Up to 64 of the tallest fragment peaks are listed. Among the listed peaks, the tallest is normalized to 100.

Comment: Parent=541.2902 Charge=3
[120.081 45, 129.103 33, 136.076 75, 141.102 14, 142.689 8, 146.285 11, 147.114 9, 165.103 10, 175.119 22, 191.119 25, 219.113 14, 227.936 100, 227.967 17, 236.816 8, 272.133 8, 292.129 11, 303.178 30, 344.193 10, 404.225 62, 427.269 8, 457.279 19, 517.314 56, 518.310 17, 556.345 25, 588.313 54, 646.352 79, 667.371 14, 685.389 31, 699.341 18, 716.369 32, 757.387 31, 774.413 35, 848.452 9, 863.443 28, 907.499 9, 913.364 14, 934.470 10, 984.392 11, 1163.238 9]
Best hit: GGKTLVEYQELTGAR
Probability: 99%
Alternatives: nothing close
Precursor mass error: +1.0 ppm | Intensity explained: 48% | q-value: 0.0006 | Precursor neutral mass: 1620.849 Da | Residues the ladder does not order: G1-T4, G13-A14
Peak identities:
175.119	y1+
303.178	y3+
404.225	y4+
517.314	y5+
646.352	y6+
774.413	y7+
344.193	b4+
457.279	b5+
556.345	b6+
685.389	b7+
848.452	b8+
757.387	y7-NH3+
292.129	YQ internal
136.076	Imm-Y
Probably co-isolated: FAFQAEVNR, charge 2, m/z 541.28; its peaks: b2+ 219.113, y5+ 588.313, y6+ 716.369, y7+ 863.443, y8+ 934.470

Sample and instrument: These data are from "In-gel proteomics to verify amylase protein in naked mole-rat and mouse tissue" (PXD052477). Organisms in this study: Mus musculus and Heterocephalus glaber. Sample conditions: extract: in-gel tryptic digest. Cleavage enzyme: trypsin. Acquisition details: instrument Orbitrap Exploris 480, fragmentation HCD.